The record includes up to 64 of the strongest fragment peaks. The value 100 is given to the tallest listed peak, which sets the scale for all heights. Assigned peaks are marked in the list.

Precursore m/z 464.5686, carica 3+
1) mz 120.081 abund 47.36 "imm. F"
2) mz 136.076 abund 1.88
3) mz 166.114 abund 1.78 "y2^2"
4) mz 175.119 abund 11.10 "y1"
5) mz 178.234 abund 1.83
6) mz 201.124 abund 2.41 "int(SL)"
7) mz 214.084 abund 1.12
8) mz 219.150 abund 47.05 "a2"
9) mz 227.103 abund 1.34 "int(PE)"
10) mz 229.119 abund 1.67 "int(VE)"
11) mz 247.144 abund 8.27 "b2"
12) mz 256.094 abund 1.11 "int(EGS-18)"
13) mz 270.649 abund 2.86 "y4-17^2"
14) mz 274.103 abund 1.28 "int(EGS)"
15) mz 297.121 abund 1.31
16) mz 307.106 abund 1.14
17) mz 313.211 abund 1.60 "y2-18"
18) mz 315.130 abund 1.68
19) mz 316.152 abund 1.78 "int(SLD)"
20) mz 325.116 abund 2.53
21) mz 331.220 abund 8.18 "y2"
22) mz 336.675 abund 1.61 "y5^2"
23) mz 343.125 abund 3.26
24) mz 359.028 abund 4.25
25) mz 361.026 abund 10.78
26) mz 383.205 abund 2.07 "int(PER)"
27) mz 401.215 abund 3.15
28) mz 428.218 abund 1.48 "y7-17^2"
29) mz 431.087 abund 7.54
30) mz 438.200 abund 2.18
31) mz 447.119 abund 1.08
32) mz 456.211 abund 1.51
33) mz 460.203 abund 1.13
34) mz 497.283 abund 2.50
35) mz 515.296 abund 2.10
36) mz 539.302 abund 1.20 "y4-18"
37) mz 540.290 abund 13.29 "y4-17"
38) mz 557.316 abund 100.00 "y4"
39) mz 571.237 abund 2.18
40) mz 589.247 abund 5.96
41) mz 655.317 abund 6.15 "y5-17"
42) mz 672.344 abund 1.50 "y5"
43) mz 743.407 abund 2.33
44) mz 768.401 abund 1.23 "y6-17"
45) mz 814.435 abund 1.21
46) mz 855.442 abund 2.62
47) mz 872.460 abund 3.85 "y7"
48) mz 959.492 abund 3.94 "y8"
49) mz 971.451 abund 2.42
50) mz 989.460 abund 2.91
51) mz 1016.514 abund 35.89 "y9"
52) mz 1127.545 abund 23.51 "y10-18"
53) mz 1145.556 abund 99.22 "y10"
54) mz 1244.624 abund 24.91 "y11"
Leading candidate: FVEGSSLDPERR (99%)
Modifications: none
Mass error: -0.1 ppm
Bonds covered: 9 of 11
Residues whose order the peaks leave open: S6-L7, P9-E10

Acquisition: Species listed for the study: Spodoptera frugiperda and Trichoplusia ni. Sample conditions: strain: High Five; material: cells; extract: tryptic peptides, high pH reversed-phase prefractionated; method: MaxQuant Andromeda peak list, HCD FTMS. Digested with trypsin. Fragment peaks have been charge-reduced to 1+ wherever their charge could be determined.